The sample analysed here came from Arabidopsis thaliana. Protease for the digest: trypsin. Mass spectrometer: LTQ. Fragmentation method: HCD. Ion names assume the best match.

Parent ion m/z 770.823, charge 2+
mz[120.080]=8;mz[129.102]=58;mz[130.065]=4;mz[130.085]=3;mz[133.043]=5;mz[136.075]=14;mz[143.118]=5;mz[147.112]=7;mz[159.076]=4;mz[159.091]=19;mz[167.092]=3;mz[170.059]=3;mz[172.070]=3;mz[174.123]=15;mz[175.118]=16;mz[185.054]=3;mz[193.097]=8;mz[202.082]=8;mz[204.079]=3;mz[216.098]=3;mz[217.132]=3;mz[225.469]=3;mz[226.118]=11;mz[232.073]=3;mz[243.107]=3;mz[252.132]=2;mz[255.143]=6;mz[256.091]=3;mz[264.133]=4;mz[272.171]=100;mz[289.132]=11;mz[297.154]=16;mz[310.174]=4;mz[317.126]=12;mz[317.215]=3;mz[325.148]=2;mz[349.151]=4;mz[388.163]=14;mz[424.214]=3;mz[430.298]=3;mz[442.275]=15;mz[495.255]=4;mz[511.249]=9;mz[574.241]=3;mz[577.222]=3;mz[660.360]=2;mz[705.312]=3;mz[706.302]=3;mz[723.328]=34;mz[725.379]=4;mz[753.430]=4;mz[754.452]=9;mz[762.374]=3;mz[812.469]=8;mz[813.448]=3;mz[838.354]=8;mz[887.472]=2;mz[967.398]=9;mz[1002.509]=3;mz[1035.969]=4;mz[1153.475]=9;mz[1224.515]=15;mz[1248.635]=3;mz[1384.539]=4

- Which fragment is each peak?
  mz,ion
147.112,y1 +K
310.174,y2 +Y
424.214,y3 +N
511.249,y4 +S
723.328,y6 +PD
838.354,y7 +D
967.398,y8 +E
1153.475,y9 +W
1224.515,y10 +A
1384.539,y11 +C[Carbamidomethyl]
317.126,b2 +[Carbamidomethyl]-VC[Carbamidomethyl]
388.163,b3 +A
574.241,b4 +W
130.085,y1-NH3
705.312,y6-H2O
706.302,y6-NH3
129.102,a1
289.132,a2
202.082,SN internal
204.079,C[Carbamidomethyl]A-CO internal
232.073,C[Carbamidomethyl]A internal
577.222,PDSNY internal
133.043,imm(C(cam))
136.075,imm(Y)
159.091,imm(W)

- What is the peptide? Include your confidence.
  [Carbamidomethyl]-VC[Carbamidomethyl]AWEDPDSNYK
Estimated confidence: highly likely